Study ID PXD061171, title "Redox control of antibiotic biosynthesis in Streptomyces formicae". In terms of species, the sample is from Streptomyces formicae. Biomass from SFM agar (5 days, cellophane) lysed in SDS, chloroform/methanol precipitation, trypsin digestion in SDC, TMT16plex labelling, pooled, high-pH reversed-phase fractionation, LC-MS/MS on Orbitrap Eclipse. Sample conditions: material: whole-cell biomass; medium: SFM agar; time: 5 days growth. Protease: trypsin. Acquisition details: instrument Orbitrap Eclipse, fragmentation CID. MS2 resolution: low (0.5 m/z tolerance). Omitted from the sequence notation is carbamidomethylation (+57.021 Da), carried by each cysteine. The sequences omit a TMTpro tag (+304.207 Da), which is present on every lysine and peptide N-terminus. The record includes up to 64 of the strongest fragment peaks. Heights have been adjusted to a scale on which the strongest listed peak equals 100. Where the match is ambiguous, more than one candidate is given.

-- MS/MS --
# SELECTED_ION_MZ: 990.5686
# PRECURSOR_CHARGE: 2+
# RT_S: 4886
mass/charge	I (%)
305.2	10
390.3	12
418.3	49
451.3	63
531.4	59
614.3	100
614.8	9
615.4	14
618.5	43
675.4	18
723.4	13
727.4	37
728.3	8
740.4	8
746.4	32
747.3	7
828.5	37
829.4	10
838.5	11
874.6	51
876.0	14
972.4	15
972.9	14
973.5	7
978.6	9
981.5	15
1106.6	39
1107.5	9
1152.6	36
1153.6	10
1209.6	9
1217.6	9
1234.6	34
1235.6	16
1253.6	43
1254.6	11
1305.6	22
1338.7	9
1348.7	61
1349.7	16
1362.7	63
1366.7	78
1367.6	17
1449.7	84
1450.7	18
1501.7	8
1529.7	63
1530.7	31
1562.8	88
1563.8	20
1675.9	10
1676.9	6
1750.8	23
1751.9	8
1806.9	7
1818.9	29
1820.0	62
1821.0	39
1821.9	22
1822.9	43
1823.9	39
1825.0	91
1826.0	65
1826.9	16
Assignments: y1 = 451.3; y2 = 614.3; y3 = 727.4; y4 = 828.5; y6 = 1106.6; y7 = 1234.6; y8 = 1305.6; y9 = 1362.7; y10 = 1449.7; y11 = 1562.8; b1 = 418.3; b2 = 531.4; b3 = 618.5; b4 = 675.4; b5 = 746.4; b6 = 874.6; b8 = 1152.6; b9 = 1253.6; b10 = 1366.7; b11 = 1529.7; y7-NH3 = 1217.6; b10-H2O = 1348.7; a1 = 390.3; a10 = 1338.7; precursor-H2O²⁺ = 981.5; y3 iso1 = 728.3; b5 iso1 = 747.3; y4 iso1 = 829.4; y6 iso1 = 1107.5; b8 iso1 = 1153.6; b9 iso1 = 1254.6; b10 iso1 = 1367.6; y10 iso1 = 1450.7; b11 iso1 = 1530.7; y11 iso1 = 1563.8
Best match: LLSGAQDYTIYK
Assignment confidence: very high
Other possibilities: n/a
PTMs: only the fixed ones; Chemical formula: C79[13C]14H148N16[15N]4O26; Monoisotopic mass: 1979.1225 Da; Bond coverage: 10 of 11; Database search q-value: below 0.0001; Organism: Streptomyces formicae; Residues the ladder does not order: D7-Y8